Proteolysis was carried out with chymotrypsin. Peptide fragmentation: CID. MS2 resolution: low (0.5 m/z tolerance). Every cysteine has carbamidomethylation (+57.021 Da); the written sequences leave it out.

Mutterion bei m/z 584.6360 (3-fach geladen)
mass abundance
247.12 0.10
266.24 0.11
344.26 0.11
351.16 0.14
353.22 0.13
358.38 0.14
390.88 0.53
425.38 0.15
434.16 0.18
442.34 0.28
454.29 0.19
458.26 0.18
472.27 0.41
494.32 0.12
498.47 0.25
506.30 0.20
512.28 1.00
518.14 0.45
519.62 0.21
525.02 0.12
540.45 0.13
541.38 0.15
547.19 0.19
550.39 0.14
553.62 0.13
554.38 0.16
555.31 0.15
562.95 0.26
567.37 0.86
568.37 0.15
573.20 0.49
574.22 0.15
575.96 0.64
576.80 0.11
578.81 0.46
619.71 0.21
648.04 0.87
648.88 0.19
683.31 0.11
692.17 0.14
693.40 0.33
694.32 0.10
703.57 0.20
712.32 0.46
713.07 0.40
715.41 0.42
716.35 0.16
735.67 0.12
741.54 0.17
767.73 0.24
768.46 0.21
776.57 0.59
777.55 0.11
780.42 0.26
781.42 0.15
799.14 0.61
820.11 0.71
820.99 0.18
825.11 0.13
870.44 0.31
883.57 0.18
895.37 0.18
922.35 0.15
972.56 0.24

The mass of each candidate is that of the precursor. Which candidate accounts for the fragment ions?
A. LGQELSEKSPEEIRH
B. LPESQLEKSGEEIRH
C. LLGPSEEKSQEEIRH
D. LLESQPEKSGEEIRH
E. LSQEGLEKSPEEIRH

E fits best. How many b and y ions match? 12 for A, 7 for B, 5 for C, 6 for D and 16 for E.

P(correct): 0.99
Assigned peaks: y11^2 = 648.04; y14^2 = 820.11; b14^2 = 799.14; y13^2 = 776.57; y6^2 = 390.88; prec-H2O^3 = 578.81; y12^2 = 712.32; y13^3 = 518.14; y9^2 = 562.95; y6 = 780.42; y8^2 = 498.47; b9 = 972.56; y10^2 = 619.71; b4 = 458.26; y7^2 or b8-H2O^2 = 434.16; y4 = 554.38; y3 or y7-H2O^2 = 425.38; y6 13C = 781.42; y5 = 683.31